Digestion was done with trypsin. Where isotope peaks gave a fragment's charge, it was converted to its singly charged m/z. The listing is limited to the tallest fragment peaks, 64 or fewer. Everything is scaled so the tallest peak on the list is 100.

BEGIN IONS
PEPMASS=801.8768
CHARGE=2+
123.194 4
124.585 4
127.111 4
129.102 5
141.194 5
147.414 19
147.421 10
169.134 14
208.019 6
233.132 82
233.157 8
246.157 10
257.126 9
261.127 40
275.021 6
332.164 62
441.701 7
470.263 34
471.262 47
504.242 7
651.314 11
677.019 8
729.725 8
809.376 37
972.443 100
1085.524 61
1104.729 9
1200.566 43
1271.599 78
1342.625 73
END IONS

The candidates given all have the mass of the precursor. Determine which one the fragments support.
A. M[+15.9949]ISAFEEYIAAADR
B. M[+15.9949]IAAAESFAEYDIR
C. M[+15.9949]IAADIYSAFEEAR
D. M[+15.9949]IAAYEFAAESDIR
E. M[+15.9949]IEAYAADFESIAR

C

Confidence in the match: confident, 99%
Assigned peaks:
233.132 → a(2)
246.157 → y(2)
261.127 → b(2)
332.164 → b(3)
504.242 → y(4)
651.314 → y(5)
809.376 → y(7)
972.443 → y(8)
1085.524 → y(9)
1200.566 → y(10)
1271.599 → y(11)
1342.625 → y(12)